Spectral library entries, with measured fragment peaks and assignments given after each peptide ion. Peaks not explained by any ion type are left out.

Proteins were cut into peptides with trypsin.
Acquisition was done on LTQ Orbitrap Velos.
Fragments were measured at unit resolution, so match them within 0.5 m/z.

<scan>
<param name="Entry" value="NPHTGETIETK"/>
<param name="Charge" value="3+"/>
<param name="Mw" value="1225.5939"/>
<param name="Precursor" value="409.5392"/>
<mz_values>211.97 248.06 296.04 318.56 359.15 377.17 481.14 490.23 499.19 547.68 556.71 591.28 592.25 636.19 637.17 737.24 738.25</mz_values>
<intensity_values>9.7 59.4 47.8 53.0 14.5 59.1 54.9 100.0 43.8 43.5 69.8 51.3 11.1 29.3 8.0 16.0 5.5</intensity_values>
<assignment>"b2" "y2" "y5(2+)" "b6(2+)" "y3-18" "y3" "b9-18(2+)" "y4" "y9-18(2+)" "y10-18(2+)" "y10(2+)" "y5" "y5 M+1" "b6" "b6 M+1" "b7" "b7 M+1"</assignment>
</scan>
ID confidence: confident

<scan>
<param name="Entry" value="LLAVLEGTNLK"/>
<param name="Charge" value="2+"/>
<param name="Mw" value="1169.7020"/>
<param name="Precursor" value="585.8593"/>
<mz_values>199.09 227.05 260.11 298.12 369.22 374.20 375.11 397.21 398.13 475.23 476.12 482.34 510.32 511.23 515.24 532.27 533.18 576.86 611.33 639.36 640.32 643.27 661.34 662.27 696.37 697.36 757.39 774.38 775.35 779.41 780.37 797.43 798.39 873.46 874.42 911.45 912.49 944.53 945.52 1024.53 1025.51</mz_values>
<intensity_values>9.9 20.8 3.0 20.5 19.5 16.3 1.9 42.9 4.5 13.9 1.9 6.4 42.0 5.7 2.4 55.6 9.7 35.3 3.4 46.6 9.9 2.2 70.5 13.6 11.8 3.6 2.3 100.0 28.7 4.4 1.7 14.8 5.7 32.8 8.4 8.4 2.9 85.2 28.1 14.1 5.5</intensity_values>
<assignment>"a2" "b2" "y2" "b3" "a4" "y3" "y3 M+1" "b4" "b4 M+1" "y4" "y4 M+1" "a5" "b5" "b5 M+1" "y5-17" "y5" "y5 M+1" "prec-18(2+)" "a6" "b6" "b6 M+1" "y6-18" "y6" "y6 M+1" "b7" "b7 M+1" "y7-17" "y7" "y7 M+1" "b8-18" "b8-18 M+1" "b8" "b8 M+1" "y8" "y8 M+1" "b9" "b9 M+1" "y9" "y9 M+1" "b10" "b10 M+1"</assignment>
</scan>
ID confidence: confident

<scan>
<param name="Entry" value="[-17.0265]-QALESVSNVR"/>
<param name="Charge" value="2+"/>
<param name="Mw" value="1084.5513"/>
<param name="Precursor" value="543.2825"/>
<mz_values>175.01 274.11 296.07 388.18 397.10 425.15 426.12 452.17 457.19 458.12 475.23 476.05 494.14 512.15 513.03 534.10 574.32 575.22 593.24 594.05 611.23 612.06 643.28 661.33 662.16 680.25 698.25 790.35 794.28 812.23 894.34 911.37 912.24</mz_values>
<intensity_values>6.9 25.1 8.3 17.3 3.8 30.3 9.1 8.4 2.7 9.0 100.0 7.7 8.7 15.8 3.8 73.4 18.1 3.3 76.0 4.2 35.4 2.9 2.8 60.2 4.4 4.6 19.3 9.0 15.0 9.2 3.2 34.5 3.0</intensity_values>
<assignment>"y1" "y2" "b3" "y3" "a4" "b4" "b4 M+1" "y8(2+)" "y4-18" "y4-17" "y4" "y4 M+1" "b5-18" "b5" "b5 M+1" "prec-18(2+)" "y5" "y5 M+1" "b6-18" "b6-18 M+1" "b6" "b6 M+1" "y6-18" "y6" "y6 M+1" "b7-18" "b7" "y7" "b8-18" "b8" "b9-17" "b9" "b9 M+1"</assignment>
</scan>
ID confidence: confident

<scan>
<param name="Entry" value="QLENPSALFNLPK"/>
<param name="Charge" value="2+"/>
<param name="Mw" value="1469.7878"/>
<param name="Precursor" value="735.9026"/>
<mz_values>244.04 357.16 371.11 467.17 468.16 471.22 485.21 550.82 618.33 619.28 723.21 727.05 802.41 803.43 836.33 837.33 853.33 889.45 890.46 986.51 987.47 1000.40 1100.55 1101.49 1114.51 1210.53 1227.53 1228.56 1229.58 1230.55</mz_values>
<intensity_values>6.3 1.8 2.2 2.8 5.3 4.0 4.6 3.1 10.4 3.3 2.0 100.0 3.9 1.8 4.2 1.6 2.4 3.1 1.4 28.6 14.7 1.2 8.8 4.6 1.2 9.6 3.3 1.9 6.7 4.6</intensity_values>
<assignment>"y2" "y3" "b3" "b4-18" "b4-17" "y4" "b4" "y10(2+)" "y5" "y5 M+1" "b7-17" "prec-18(2+)" "y7" "y7 M+1" "b8-17" "b8-17 M+1" "b8" "y8" "y8 M+1" "y9" "y9 M+1" "b9" "y10" "y10 M+1" "b10" "b11-17" "b11" "b11 M+1" "y11" "y11 M+1"</assignment>
</scan>
ID confidence: confident